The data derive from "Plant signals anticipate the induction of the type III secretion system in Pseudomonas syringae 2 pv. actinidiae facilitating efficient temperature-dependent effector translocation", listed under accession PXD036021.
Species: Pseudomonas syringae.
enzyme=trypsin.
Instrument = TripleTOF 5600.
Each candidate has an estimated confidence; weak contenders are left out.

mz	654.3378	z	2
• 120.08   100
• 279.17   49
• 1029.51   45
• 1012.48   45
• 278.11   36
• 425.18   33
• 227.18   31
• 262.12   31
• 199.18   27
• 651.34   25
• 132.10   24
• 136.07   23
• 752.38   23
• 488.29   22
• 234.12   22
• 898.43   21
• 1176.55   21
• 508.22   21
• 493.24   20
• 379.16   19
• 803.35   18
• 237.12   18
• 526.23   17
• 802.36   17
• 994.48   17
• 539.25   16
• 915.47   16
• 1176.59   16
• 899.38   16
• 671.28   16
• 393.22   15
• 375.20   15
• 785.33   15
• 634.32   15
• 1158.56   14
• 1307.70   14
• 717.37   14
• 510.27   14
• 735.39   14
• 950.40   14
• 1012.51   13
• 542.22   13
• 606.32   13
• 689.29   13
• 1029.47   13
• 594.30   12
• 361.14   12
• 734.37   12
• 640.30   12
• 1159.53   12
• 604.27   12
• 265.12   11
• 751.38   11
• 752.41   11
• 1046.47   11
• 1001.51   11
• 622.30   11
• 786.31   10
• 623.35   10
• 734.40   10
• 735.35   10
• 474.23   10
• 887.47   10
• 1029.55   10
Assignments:
ion	m/z
y1 +L	132.10
y2 +F	279.17
y3 +N	393.22
b2 +IL	227.18
b4 +FN	488.29
b5 +Y	651.34
b6 +T	752.38
b7 +Y	915.47
b8 +N	1029.51
b9 +F	1176.59
y3-18	375.20
y4-17	539.25
y5-17	640.30
y6-17	803.35
b5-17	634.32
b6-18	734.40
b7-17	898.43
b8-17	1012.48
b9-18	1158.56
b9-17	1159.53
a2	199.18
a5	623.35
a8	1001.51
internal FN-28	234.12
internal YT-28	237.12
internal FN	262.12
internal YT	265.12
internal NY	278.11
internal NYT	379.16
internal FNYT	526.23
internal NYTY	542.22
imm F	120.08
imm Y	136.07
First choice: ILFNYTYNFL
Reliability: confident
Modified residues: none
Chemical formula: C66H90N12O16
Theoretical neutral mass: 1306.6598 Da
Intensity explained: 64%
Backbone bonds with an ion: 7 of 9
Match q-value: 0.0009
Measured neutral mass: 1306.661 Da